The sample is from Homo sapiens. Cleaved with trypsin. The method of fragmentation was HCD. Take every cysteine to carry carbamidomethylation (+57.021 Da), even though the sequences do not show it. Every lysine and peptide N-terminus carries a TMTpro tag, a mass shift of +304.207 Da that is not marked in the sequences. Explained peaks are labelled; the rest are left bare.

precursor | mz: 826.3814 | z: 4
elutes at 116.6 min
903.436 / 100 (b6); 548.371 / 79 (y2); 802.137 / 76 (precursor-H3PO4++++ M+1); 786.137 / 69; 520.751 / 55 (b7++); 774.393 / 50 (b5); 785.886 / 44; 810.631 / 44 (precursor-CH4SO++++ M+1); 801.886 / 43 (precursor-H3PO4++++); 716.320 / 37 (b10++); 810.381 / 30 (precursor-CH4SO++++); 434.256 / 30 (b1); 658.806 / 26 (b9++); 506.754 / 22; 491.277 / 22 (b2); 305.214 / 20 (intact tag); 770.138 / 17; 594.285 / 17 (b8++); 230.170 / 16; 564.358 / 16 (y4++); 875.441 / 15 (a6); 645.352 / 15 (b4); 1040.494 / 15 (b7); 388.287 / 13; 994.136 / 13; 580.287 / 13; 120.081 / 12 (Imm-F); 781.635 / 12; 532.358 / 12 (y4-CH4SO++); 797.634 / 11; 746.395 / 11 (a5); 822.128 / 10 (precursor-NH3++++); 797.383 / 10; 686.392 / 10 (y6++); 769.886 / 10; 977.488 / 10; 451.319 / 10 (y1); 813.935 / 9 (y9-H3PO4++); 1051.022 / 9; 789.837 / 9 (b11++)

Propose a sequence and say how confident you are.
EGPGEEHFEDM[Oxidation]AS[Phospho]DEDM[Oxidation]KPK
Estimated probability: 0.99
Alternative assignments: none close

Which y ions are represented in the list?
y1, y2, y4 and y6.

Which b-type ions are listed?
b1, b2, b4, b5, b6, b7, b8, b9, b10 and b11.